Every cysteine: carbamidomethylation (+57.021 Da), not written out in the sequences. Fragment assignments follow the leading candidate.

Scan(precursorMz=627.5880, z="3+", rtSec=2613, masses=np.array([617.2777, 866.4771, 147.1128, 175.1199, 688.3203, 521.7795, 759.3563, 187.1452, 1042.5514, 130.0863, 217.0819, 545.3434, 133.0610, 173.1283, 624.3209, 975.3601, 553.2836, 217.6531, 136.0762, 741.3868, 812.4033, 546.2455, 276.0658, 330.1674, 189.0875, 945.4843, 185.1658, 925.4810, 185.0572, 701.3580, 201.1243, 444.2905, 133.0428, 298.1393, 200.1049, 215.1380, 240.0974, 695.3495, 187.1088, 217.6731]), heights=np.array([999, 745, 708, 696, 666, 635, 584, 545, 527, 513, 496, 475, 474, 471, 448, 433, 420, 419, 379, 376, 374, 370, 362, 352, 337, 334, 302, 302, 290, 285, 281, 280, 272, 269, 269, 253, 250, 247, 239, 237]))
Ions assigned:
C(cam) immonium 133.04
y1 175.12
b2 276.07
y4 546.25
y5-CH4SO 553.28
y5 617.28
y6-CH4SO 624.32
y6 688.32
y7 759.36
b8 975.36
Peptide call: DCASHFEQM(ox)AAASM(ox)HR
ID confidence: fairly confident, 90%
Monoisotopic mass: 1879.7400 Da | Precursor mass error: +1.2 ppm | Matched intensity: 31% | Cleavages seen: 7 of 15 | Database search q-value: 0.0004 | Species: Homo sapiens | Measured neutral mass: 1879.742 Da | Stretches of unproven order: D1-C2, A3-Q8, S13-H15

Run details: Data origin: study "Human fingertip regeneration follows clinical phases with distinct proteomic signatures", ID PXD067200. Taxonomy: Homo sapiens. The digest was prepared with trypsin. MS instrument: Q Exactive HF.